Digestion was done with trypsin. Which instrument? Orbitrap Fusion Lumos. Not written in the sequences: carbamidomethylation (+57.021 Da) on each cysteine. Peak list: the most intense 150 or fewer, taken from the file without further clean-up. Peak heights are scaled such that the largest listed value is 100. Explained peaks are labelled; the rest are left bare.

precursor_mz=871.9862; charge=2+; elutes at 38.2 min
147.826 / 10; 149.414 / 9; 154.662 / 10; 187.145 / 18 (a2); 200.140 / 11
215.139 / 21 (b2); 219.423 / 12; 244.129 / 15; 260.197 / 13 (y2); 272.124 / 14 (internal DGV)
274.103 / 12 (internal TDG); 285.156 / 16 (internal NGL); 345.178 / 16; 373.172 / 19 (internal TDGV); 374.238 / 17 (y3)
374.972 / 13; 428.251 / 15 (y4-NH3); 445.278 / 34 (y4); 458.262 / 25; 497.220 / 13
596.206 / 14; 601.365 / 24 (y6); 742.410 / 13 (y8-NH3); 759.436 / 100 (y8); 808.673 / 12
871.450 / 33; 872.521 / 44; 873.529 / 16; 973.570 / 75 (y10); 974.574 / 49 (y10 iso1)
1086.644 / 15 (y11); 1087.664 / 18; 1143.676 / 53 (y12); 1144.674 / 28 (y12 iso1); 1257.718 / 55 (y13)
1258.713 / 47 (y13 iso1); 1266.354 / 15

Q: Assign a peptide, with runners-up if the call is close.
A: LTDGVNGLTLGTGVANIK (firm)

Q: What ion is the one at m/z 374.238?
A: Peak at m/z 374.238, assigned y3: the last 3 residues (NIK), charge 1+.